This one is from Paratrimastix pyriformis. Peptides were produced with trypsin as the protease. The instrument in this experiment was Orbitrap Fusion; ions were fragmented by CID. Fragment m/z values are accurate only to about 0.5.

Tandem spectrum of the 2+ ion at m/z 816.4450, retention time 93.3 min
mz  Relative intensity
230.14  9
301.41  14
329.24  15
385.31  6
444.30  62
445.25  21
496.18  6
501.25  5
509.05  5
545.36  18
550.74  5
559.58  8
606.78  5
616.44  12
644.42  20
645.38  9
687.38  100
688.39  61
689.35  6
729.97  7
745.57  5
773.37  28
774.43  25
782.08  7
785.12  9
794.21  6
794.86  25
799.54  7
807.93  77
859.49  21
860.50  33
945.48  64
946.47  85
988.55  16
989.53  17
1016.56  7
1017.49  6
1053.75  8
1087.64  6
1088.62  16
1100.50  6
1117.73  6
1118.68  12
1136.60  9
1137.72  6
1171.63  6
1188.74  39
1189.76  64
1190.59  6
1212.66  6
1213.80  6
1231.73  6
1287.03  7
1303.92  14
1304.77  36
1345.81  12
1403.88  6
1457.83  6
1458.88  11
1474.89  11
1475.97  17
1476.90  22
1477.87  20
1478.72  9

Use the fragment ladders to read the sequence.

The 2+ precursor ion, m/z 816.4450, has neutral mass 1630.875 Da.

We read the y series from the C-terminus, starting from water plus a proton (19.018):
y? 616.44: +597.42 = an open gap
y? 687.38: +70.94 = A
y? 859.49: +172.11 = tentatively A + T, or D + G, order unknown
y? 988.55: +129.06 = E
y? 1087.64: +99.09 = V
y? 1188.74: +101.10 = T
From the last y ion to the intact peptide (MH+): 443.14 = tentatively D + V, or L/I + T, after taking off the terminal +229.16, order unknown

b series, N-terminal residue first, counted from a proton (1.007):
b1 329.24: +328.23 = V with the terminal +229.16
b2 444.30: +115.06 = D
b3 545.36: +101.06 = T
b4 644.42: +99.06 = V
b5 773.37: +128.95 = E
b7 945.48: +172.11 = tentatively A + T, or D + G, order unknown
b8 1016.56: +71.08 = A
b9 1117.73: +101.17 = T
b? 1457.83: +340.10 = an open gap
Whole peptide (MH+, less water) minus the last b ion: 156.04 = R

These steps get as far as (tmt)-VDTVE<172.11>AT<340.10>R, leaving the gaps open.

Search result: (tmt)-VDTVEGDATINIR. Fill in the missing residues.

172.11 = GD (calculated 172.048)
340.10 = INI (calculated 340.211)
Whole peptide: calculated 1630.873 Da, measured 1630.875.

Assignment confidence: very strong, 99%
Labelled peaks: {"301.41": "a(1)", "329.24": "b(1)", "385.31": "y(3)-NH3", "444.30": "b(2)", "445.25": "b(2) 13C", "545.36": "b(3)", "616.44": "y(5)", "644.42": "b(4)", "645.38": "b(4) 13C", "687.38": "y(6)", "745.57": "a(5)", "773.37": "b(5)", "807.93": "p-H2O(2+)", "859.49": "y(8)", "945.48": "b(7)", "988.55": "y(9)", "1016.56": "b(8)", "1087.64": "y(10)", "1117.73": "b(9)", "1171.63": "y(11)-NH3", "1188.74": "y(11)", "1212.66": "b(10)-H2O", "1457.83": "b(12)"}